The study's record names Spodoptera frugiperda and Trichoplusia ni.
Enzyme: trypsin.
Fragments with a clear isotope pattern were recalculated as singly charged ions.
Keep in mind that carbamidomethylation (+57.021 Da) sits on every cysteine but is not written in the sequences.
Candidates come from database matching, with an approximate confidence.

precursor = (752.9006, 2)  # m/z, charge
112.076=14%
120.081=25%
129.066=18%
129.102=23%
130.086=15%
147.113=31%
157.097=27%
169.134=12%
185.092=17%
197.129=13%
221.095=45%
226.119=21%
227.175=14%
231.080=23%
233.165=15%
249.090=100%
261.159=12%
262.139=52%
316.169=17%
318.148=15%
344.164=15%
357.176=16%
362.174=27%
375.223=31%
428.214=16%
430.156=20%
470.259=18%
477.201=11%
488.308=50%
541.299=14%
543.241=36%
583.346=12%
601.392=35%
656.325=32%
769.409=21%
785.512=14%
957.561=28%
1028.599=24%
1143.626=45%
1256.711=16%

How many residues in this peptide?
Peptide length = 14 residues.

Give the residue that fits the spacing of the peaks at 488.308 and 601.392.
A difference of 113.084 is observed; it matches leucine or isoleucine (L/I), residue mass 113.084.

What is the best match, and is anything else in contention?
M[Oxidation]TIDAGDAIILIDK
Estimated confidence: secure, 99%

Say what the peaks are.
147.113: y1
262.139: y2
375.223: y3
488.308: y4
601.392: y5
785.512: y7
957.561: y9
1028.599: y10
1143.626: y11
1256.711: y12
249.090: b2
362.174: b3
477.201: b4
129.102: y1-H2O
130.086: y1-NH3
185.092: b2-CH4SO
231.080: b2-H2O
344.164: b3-H2O
221.095: a2
129.066: internal AG
227.175: internal II
357.176: internal IDAG

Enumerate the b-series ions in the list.
b2, b3 and b4.

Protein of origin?
non-specific protein-tyrosine kinase (SFRICE_008942, A0A2H1VLU4, Spodoptera frugiperda), residues 392 to 405 (not unique: other genes encoding it, 1).

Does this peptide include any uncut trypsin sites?
No, none.

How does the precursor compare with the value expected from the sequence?
Compared with the calculated m/z (752.9000), the error amounts to +0.8 ppm.